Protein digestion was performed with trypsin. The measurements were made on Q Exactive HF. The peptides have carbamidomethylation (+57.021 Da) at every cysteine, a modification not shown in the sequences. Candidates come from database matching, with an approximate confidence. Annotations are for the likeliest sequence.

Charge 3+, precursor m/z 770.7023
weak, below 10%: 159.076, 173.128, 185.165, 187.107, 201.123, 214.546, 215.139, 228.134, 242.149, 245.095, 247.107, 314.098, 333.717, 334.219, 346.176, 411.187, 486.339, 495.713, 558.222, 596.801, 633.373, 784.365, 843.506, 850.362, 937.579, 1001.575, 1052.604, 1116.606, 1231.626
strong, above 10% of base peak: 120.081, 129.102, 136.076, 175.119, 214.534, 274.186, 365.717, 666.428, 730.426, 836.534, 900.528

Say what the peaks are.
175.119  y(1) +R
274.186  y(2) +V
486.339  y(4) +LV
633.373  y(5) +M[+15.9949]
730.426  y(6) +P
365.717  y(6)++
843.506  y(7) +L
900.528  y(8) +G
1001.575  y(9) +T
1116.606  y(10) +D
1231.626  y(11) +D
159.076  b(2) +AS
850.362  b(8)
666.428  y(6)-CH4SO
333.717  y(6)-CH4SO++
836.534  y(8)-CH4SO
937.579  y(9)-CH4SO
1052.604  y(10)-CH4SO
228.134  int VQ
245.095  int PM[+15.9949]

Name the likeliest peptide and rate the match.
ASTTM[+15.9949]DVQSAADDTGLPM[+15.9949]LVVR (99%)

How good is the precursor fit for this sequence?
theoretical_mz=770.7032; error=-1.2 ppm.

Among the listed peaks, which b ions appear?
b2 and b8.